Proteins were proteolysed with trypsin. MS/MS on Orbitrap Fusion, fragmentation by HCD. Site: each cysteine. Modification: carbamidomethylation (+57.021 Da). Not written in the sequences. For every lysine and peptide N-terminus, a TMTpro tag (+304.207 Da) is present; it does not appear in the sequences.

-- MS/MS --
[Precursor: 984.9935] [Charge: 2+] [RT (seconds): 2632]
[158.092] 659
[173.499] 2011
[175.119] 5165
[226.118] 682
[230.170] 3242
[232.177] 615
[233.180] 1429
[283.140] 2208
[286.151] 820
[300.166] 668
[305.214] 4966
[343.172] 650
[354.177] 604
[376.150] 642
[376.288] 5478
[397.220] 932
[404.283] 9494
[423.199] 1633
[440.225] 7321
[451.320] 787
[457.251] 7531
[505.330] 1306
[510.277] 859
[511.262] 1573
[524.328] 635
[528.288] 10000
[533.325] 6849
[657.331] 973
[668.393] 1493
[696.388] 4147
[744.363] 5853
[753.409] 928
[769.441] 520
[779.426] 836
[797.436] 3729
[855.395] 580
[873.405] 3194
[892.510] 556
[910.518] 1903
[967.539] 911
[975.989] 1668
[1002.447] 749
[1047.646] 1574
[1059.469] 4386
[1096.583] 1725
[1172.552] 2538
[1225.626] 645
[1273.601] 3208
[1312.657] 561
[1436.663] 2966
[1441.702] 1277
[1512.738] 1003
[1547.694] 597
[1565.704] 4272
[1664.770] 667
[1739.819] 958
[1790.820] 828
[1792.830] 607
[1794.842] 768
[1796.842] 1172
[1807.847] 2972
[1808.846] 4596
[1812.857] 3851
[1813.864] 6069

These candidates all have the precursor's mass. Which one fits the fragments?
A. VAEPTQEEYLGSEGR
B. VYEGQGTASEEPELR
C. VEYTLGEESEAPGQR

Answer: C (VEYTLGEESEAPGQR). Matching b and y ions: 4 for A, 7 for B and 23 for C.

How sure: 99%
Marked peaks: [(175.119, "y1"), (457.251, "y4"), (528.288, "y5"), (657.331, "y6"), (744.363, "y7"), (873.405, "y8"), (1002.447, "y9"), (1059.469, "y10"), (1172.552, "y11"), (1273.601, "y12"), (1436.663, "y13"), (1565.704, "y14"), (404.283, "b1"), (533.325, "b2"), (696.388, "b3"), (797.436, "b4"), (910.518, "b5"), (967.539, "b6"), (1096.583, "b7"), (1225.626, "b8"), (1312.657, "b9"), (1441.702, "b10"), (1512.738, "b11"), (158.092, "y1-17"), (286.151, "y2-17"), (343.172, "y3-17"), (440.225, "y4-17"), (511.262, "y5-17"), (855.395, "y8-18"), (1547.694, "y14-18"), (779.426, "b4-18"), (892.510, "b5-18"), (376.288, "a1"), (505.330, "a2"), (668.393, "a3"), (769.441, "a4"), (975.989, "precursor-18(2+)"), (226.118, "int. APG"), (283.140, "int. PGQ"), (354.177, "int. APGQ"), (305.214, "whole tag")]